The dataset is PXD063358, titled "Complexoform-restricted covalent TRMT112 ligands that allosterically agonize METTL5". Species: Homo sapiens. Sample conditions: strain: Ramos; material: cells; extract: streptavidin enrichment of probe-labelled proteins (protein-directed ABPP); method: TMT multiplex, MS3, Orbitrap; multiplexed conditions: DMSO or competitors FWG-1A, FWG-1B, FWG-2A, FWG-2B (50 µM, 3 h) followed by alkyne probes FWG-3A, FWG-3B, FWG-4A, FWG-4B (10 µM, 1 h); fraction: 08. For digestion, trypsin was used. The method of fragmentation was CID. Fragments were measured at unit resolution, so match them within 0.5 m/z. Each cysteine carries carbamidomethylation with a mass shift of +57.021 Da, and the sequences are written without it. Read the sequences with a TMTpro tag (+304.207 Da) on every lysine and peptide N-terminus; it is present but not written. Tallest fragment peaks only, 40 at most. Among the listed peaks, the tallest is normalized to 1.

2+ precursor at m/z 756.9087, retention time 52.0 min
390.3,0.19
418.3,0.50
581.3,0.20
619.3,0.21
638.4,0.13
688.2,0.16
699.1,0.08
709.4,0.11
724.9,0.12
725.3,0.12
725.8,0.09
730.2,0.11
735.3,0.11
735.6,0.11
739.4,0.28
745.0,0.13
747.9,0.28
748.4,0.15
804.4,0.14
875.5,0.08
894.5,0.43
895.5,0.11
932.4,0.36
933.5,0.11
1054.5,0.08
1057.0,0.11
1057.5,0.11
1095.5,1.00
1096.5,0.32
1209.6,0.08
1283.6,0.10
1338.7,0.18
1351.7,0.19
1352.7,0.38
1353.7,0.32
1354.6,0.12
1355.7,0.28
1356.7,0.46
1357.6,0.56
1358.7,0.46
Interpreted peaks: 619.3 is y5, 804.4 is y7 +GQ, 875.5 is y8 +A, 932.4 is y9 +G, 1095.5 is y10 +Y, 418.3 is b1 +I, 581.3 is b2 +Y, 638.4 is b3 +G, 709.4 is b4 +A, 894.5 is b6 +GQ, 1209.6 is b9 +PFA, 1338.7 is b10 +E, 390.3 is a1, 747.9 is p-H2O++, 895.5 is b6 13C, 933.5 is y9 13C, 1096.5 is y10 13C
Best match: IYGAGQPFAER (high, 99%)
PTMs: only the fixed ones; Molecular formula: C63[13C]7H106N16[15N]2O19; Calculated mass: 1511.8057 Da; Mass error: -1.9 ppm; Bond coverage: 7 of 10; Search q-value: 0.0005; From protein: DNA polymerase subunit gamma-1 (POLG, P54098); Protein positions: 954-964; Stretches of unproven order: G5-Q6, P7-A9